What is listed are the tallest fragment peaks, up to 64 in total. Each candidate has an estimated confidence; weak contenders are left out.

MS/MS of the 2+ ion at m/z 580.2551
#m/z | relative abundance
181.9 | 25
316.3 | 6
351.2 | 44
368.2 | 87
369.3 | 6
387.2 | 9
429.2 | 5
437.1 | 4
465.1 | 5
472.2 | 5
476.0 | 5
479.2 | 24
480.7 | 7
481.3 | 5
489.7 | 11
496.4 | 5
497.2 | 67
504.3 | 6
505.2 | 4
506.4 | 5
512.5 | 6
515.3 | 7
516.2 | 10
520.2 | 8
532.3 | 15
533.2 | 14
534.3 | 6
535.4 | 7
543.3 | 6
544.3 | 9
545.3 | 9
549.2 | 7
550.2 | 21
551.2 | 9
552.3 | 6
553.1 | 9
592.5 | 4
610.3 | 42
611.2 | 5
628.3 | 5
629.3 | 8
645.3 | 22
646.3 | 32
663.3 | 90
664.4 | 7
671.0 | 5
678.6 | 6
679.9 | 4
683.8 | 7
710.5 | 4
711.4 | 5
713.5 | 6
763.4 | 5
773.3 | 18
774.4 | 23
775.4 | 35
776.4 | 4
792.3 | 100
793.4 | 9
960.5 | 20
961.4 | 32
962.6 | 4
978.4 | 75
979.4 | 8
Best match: T(+79.97)WEIYPTK(+42.01) (confidence 45%); else T(+79.97)WIEYPTK(+42.01) (confidence 30%)
Two adjacent residues could be the other way round.
Assigned peaks under the best match:
y6 792.3
y5 663.3
b2 368.2
y7 978.4
b3 497.2
b4 610.3
b3-H2O 479.2
y6-H2O 774.4
y5-H2O 645.3
y4 550.2
y7-H2O 960.5
b5 773.3
y4-H2O 532.3
y7 2+ 489.7
y6 iso1 793.4
y3 387.2
y4 iso1 551.2
y7 iso1 979.4
y5 iso1 664.4
b4 iso1 611.2

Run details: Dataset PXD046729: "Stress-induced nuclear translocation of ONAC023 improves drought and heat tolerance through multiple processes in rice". Sample organism: Oryza sativa. Recorded for this sample: strain: Zhonghua 11 (japonica); material: seedlings; extract: anti-FLAG immunoprecipitation, in-gel trypsin digest. Run on LTQ Orbitrap Velos. MS2 resolution: low (0.5 m/z tolerance).